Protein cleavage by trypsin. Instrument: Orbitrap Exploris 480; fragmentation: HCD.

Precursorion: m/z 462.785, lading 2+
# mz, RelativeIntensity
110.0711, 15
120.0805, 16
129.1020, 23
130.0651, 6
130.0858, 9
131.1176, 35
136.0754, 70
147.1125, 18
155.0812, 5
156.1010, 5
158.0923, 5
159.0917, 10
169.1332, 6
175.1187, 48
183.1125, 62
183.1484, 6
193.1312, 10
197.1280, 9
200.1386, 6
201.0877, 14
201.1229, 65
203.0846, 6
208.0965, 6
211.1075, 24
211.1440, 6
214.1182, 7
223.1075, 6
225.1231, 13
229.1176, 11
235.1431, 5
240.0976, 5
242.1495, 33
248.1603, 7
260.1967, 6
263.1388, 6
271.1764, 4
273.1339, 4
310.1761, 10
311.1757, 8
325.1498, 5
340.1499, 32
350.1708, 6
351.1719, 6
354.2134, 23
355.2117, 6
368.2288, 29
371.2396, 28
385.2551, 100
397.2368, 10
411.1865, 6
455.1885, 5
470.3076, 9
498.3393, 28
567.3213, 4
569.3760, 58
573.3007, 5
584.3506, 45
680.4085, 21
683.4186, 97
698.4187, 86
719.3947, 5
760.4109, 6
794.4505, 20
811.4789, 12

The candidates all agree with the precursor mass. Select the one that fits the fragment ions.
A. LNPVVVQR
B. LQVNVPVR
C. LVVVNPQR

B; LQVNVPVR. For the b and y ions, the match counts are 2 for A, 7 for B and 2 for C.

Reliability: high
Peak identities: y6 at 683.4186 | y1 at 175.1187 | y5 at 584.3506 | b2 at 242.1495 | y3 at 371.2396 | y3-NH3 at 354.2134 | y7-NH3 at 794.4505 | b2-NH3 at 225.1231 | y7 at 811.4789 | y4 at 470.3076 | y1-NH3 at 158.0923 | y5-NH3 at 567.3213
Further peaks fit a co-eluting peptide: EVEAIPLR (2+, m/z 463.77): b2 at 229.1176 | y3 at 385.2551 | y4 at 498.3393 | y5 at 569.3760 | y6 at 698.4187